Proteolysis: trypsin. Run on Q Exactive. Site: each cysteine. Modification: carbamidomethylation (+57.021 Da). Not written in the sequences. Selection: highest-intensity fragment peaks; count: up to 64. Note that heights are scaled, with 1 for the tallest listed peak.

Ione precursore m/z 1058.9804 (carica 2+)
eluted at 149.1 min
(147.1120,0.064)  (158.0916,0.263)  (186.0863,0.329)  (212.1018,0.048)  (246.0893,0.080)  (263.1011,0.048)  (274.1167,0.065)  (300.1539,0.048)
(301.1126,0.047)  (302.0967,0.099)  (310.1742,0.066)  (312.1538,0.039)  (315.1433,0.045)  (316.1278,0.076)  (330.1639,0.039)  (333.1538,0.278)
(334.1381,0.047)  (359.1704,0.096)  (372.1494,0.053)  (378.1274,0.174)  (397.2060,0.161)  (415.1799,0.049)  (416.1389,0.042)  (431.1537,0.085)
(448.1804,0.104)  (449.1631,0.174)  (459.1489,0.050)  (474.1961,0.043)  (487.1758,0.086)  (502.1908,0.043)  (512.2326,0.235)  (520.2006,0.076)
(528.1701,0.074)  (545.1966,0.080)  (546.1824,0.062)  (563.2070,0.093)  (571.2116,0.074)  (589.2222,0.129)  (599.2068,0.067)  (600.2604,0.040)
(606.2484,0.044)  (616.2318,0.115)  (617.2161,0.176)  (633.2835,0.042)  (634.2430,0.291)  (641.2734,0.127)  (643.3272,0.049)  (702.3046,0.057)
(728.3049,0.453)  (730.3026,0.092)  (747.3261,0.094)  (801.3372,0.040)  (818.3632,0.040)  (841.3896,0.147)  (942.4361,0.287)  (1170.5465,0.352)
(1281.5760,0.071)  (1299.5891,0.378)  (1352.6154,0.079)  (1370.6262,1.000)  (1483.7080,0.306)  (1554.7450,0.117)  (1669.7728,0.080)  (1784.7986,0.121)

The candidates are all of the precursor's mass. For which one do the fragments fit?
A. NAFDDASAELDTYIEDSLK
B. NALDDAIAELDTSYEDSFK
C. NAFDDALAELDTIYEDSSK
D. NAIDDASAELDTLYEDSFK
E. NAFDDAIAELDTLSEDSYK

Best fit: E
Matched b and y ions by option: 10 for A, 3 for B, 18 for C, 3 for D and 22 for E.

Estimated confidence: confident, 99%
Ions assigned: 147.1120 [y_1]; 158.0916 [a_2]; 186.0863 [b_2]; 263.1011 [internal FD]; 300.1539 [internal DAI]; 302.0967 [internal DDA]; 310.1742 [y_2]; 312.1538 [internal LDT-H2O]; 315.1433 [b_3-H2O]; 316.1278 [b_3-NH3]; 330.1639 [internal LDT]; 333.1538 [b_3]; 334.1381 [internal AFD]; 378.1274 [internal FDD]; 397.2060 [y_3]; 415.1799 [internal DDAI]; 431.1537 [b_4-NH3]; 448.1804 [b_4]; 449.1631 [internal AFDD]; 512.2326 [y_4]; 545.1966 [b_5-H2O]; 546.1824 [b_5-NH3]; 563.2070 [b_5]; 606.2484 [a_6]; 616.2318 [b_6-H2O]; 617.2161 [b_6-NH3]; 634.2430 [b_6]; 641.2734 [y_5]; 728.3049 [y_6]; 730.3026 [b_7-NH3]; 747.3261 [b_7]; 801.3372 [b_8-NH3]; 818.3632 [b_8]; 841.3896 [y_7]; 942.4361 [y_8]; 1170.5465 [y_10]; 1281.5760 [y_11-H2O]; 1299.5891 [y_11]; 1352.6154 [y_12-H2O]; 1370.6262 [y_12]; 1483.7080 [y_13]; 1554.7450 [y_14]; 1669.7728 [y_15]; 1784.7986 [y_16]